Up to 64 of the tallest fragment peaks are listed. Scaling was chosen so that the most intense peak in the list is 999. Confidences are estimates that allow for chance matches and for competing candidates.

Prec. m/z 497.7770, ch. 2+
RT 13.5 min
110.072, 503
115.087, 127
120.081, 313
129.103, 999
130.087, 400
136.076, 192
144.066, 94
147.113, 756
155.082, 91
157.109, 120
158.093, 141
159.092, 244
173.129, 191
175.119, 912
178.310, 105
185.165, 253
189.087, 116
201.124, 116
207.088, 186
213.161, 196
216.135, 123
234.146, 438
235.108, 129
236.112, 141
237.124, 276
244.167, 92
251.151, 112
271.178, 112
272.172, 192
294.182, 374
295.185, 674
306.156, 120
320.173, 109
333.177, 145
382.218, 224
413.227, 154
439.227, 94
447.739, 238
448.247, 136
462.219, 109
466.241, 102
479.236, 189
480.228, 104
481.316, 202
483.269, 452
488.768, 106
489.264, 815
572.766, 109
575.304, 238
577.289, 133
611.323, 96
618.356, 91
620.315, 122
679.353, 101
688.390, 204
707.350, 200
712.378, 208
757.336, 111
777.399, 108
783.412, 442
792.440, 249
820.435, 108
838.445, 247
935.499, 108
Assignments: {"y(1)": 175.119, "parent-17^2": 489.264, "a(8)": 792.440, "y(8)": 838.445, "b(7)": 707.350, "immonium Y": 136.076, "y(1)-17": 158.093, "b(6)": 620.315, "y(1)-18": 157.109, "y(2)-17": 271.178, "b(8)": 820.435, "parent-18^2": 488.768, "a(7)": 679.353, "y(6)": 618.356}
Putative peptide: RGYTAASIR, 99%
Formula: C42H71N15O13
Share of listed intensity explained: 24%
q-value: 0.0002
Measured neutral mass: 993.539 Da
Stretches of unproven order: G2-Y3, T4-A6

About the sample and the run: Digestion enzyme: trypsin. Data were collected with HCD fragmentation on Orbitrap Fusion Lumos.